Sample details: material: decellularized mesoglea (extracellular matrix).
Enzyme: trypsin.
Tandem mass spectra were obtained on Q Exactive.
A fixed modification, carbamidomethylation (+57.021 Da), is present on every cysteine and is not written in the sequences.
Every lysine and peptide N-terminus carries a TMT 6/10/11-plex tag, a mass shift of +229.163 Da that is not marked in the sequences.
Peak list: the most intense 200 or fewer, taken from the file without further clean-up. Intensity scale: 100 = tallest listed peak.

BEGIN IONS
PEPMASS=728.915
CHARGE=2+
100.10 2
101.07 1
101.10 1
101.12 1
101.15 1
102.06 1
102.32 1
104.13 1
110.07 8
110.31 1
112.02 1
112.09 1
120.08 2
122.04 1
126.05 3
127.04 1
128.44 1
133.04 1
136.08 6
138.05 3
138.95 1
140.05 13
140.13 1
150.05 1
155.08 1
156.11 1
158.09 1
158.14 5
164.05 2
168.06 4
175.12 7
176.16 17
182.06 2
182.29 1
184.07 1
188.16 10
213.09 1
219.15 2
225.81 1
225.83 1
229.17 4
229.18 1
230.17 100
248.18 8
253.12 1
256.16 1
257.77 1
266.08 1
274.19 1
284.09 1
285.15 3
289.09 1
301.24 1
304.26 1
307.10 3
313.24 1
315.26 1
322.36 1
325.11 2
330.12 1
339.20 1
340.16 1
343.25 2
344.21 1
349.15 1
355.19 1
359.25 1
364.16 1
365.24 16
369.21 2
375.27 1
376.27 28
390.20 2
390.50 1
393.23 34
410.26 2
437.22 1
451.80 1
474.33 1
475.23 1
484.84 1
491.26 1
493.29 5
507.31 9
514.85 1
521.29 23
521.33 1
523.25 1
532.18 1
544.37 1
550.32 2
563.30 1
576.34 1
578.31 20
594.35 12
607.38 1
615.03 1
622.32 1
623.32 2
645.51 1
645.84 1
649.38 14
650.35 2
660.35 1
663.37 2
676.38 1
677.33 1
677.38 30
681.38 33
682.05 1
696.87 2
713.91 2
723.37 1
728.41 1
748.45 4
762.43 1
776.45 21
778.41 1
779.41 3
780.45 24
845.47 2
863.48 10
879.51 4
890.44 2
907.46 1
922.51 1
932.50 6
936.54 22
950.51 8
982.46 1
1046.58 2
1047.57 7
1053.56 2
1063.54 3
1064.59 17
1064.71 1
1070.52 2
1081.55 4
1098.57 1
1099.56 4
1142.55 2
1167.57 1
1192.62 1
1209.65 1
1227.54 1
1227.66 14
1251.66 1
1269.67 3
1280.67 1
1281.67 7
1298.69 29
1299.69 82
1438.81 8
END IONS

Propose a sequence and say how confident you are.
YQGVVSSMK
ID confidence: 99%

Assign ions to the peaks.
ion	m/z
Q immonium	101.07
Y immonium	136.08
tag ion	230.17
int. GVV	256.16
int. QGV	285.15
y1-NH3	359.25
a1	365.24
y1	376.27
b1	393.23
a2	493.29
y2	507.31
b2	521.29
a3	550.32
y3-H2O	576.34
b3	578.31
y3	594.35
a4	649.38
b4-NH3	660.35
y4-H2O	663.37
b4	677.38
y4	681.38
a5	748.45
y5-H2O	762.43
b5	776.45
y5	780.45
b6-H2O	845.47
b6	863.48
y6	879.51
b7-H2O	932.50
y7	936.54
b7	950.51
y8-H2O	1046.58
y8-NH3	1047.57
a8	1053.56
b8-H2O	1063.54
y8	1064.59
b8	1081.55

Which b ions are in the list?
b1, b2, b3, b4, b5, b6, b7 and b8.

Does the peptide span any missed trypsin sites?
No, none.